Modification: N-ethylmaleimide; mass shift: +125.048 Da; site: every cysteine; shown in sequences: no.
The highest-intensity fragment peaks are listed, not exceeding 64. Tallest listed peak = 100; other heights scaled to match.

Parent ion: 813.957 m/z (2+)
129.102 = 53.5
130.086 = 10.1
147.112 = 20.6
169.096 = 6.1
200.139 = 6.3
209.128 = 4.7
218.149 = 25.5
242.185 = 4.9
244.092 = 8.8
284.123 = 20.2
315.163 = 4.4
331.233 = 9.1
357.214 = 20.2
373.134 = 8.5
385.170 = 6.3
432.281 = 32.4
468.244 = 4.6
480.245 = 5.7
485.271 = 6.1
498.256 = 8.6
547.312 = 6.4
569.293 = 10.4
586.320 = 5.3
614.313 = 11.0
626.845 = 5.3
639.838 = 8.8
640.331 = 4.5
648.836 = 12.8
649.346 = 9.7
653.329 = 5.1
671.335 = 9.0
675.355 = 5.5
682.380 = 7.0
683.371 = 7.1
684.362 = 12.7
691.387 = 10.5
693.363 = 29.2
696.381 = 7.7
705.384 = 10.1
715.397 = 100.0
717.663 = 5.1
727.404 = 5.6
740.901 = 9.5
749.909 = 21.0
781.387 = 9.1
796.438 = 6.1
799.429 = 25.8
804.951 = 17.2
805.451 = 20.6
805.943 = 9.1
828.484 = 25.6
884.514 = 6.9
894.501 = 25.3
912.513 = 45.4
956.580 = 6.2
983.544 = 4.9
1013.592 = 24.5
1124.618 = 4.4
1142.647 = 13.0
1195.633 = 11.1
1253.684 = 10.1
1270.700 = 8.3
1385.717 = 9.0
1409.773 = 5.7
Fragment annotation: [(147.112, "y1"), (218.149, "y2"), (331.233, "y3"), (432.281, "y4"), (547.312, "y5"), (715.397, "y7"), (828.484, "y8"), (956.580, "y9"), (1013.592, "y10"), (1142.647, "y11"), (1270.700, "y12"), (1385.717, "y13"), (693.363, "y13(2+)"), (749.909, "y14(2+)"), (242.185, "b2"), (357.214, "b3"), (485.271, "b4"), (614.313, "b5"), (671.335, "b6"), (799.429, "b7"), (912.513, "b8"), (1195.633, "b11"), (648.836, "b12(2+)"), (1409.773, "b13"), (705.384, "b13(2+)"), (740.901, "b14(2+)"), (129.102, "y1-H2O"), (130.086, "y1-NH3"), (200.139, "y2-H2O"), (1124.618, "y11-H2O"), (1253.684, "y12-NH3"), (626.845, "y12-H2O(2+)"), (684.362, "y13-H2O(2+)"), (468.244, "b4-NH3"), (653.329, "b6-H2O"), (894.501, "b8-H2O"), (639.838, "b12-H2O(2+)"), (640.331, "b12-NH3(2+)"), (696.381, "b13-H2O(2+)"), (586.320, "a5"), (884.514, "a8"), (804.951, "precursor-H2O(2+)"), (805.451, "precursor-NH3(2+)"), (169.096, "int(PA)"), (244.092, "int(DQ)"), (284.123, "int(PAD)"), (315.163, "int(EGK)"), (373.134, "int(DQE)"), (385.170, "int(PADT)"), (498.256, "int(PADTL)"), (569.293, "int(PADTLA)")]
Assignment: KIDQEGKIPADTLAK
Confidence: 99%
Calculated monoisotopic mass: 1625.8988 Da
Intensity explained: 90%
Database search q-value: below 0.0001
Protein match: Complex I assembly factor ACAD9, mitochondrial (Acad9, B1WC61)
Protein positions: 90-104
Organism: Rattus norvegicus
Precursor neutral mass: 1625.899 Da

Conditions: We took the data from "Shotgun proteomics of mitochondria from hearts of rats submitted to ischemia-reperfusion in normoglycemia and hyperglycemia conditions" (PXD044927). The sample was prepared from Rattus norvegicus. Experimental condition: material: cardiac mitochondria; treatment: ex vivo ischemia-reperfusion; medium: hyperglycemic Krebs-Henseleit buffer. The enzyme used for digestion was trypsin. The peptides were measured on Q Exactive HF.